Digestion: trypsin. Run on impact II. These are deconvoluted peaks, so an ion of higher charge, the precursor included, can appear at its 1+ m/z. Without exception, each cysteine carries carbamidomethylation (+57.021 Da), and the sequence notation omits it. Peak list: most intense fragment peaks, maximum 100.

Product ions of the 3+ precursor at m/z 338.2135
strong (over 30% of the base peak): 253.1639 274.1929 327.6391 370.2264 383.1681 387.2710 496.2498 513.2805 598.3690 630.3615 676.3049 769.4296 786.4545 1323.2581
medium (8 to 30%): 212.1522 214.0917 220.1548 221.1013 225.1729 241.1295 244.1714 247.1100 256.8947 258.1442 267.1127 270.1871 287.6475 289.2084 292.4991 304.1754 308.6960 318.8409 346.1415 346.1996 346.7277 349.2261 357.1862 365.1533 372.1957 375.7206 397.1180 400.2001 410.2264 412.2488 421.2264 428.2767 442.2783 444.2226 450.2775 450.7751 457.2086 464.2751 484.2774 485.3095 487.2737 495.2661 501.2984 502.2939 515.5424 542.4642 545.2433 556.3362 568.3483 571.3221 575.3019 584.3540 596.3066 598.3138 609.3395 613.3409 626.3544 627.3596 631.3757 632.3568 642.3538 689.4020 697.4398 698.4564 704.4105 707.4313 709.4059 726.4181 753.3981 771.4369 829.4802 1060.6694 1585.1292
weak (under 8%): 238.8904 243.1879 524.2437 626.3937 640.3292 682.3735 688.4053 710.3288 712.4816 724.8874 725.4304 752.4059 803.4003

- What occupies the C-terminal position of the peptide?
  It is arginine (R).

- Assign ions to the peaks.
  387.2710 y3+ +LVR, 630.3615 y5+ +EN, 786.4545 y6+ +R, 450.2775 y7++ +I, 626.3544 b5+, 370.2264 b6++ +L, 613.3409 y5-NH3+, 769.4296 y6-NH3+, 609.3395 b5-NH3+, 598.3690 a5+, 450.7751 y7++ M+1

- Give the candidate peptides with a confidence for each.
  LIRENLVR
Match probability: 95%
Other possibilities: nothing close

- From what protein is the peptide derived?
  Prohibitin-2 (PHB2, P50085), residues 180 to 187.

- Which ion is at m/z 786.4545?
  Peak at m/z 786.4545, assigned y6+: the last 6 residues (RENLVR), charge 1+.

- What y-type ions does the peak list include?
  y3, y5, y6 and y7.